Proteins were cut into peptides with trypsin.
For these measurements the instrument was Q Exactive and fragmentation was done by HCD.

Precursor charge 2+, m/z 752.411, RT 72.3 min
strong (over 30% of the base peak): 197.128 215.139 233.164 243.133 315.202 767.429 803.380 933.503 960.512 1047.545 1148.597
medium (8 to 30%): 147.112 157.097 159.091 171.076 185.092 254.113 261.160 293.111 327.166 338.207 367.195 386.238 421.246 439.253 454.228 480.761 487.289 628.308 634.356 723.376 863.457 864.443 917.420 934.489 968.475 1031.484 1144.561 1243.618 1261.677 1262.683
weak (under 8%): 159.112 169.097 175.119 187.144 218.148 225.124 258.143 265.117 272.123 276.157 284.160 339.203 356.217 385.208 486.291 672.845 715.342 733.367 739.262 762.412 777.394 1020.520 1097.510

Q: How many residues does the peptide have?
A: A total of 14 residues.

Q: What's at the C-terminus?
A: Lysine, symbol K.

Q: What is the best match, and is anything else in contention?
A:
  EILTSPTQFTAPAK	high, 90%

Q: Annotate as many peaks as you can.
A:
y1: 147.112
y2: 218.148
y3: 315.202
y4: 386.238
y5: 487.289
y6: 634.356
y7: 762.412
y8: 863.457
y9: 960.512
y9++: 480.761
y10: 1047.545
y11: 1148.597
y12: 1261.677
b2: 243.133
b3: 356.217
b2-H2O: 225.124
b3-H2O: 338.207
b4-H2O: 439.253
a2: 215.139
SP-CO internal: 157.097
AP internal: 169.097
SP internal: 185.092
PTQ internal: 327.166
y12 isotope: 1262.683

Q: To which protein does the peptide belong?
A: Maternal embryonic leucine zipper kinase (Melk, D4A6T6), residues 475 to 488.

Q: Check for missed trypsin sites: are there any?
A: No.